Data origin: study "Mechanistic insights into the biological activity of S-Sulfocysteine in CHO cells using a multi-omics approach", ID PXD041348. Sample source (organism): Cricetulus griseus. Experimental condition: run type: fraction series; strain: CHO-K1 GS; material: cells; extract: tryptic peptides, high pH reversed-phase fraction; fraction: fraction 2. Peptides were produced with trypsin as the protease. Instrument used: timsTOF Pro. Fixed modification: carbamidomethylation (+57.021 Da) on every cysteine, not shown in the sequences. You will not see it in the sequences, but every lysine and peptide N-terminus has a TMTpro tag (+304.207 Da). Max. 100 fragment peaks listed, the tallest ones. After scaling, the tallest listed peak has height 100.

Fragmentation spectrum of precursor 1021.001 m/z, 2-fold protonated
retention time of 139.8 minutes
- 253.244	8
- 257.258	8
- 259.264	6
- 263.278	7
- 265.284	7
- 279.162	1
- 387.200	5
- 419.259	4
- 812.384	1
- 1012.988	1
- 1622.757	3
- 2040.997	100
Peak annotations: 387.200 = y3 +PRD, 1622.757 = y14, 419.259 = b1 +N, 2040.997 = parent
Ranked matches: {"NPPGFAFVEFEDPRD": "60%"}
Observed mass: 2039.987 Da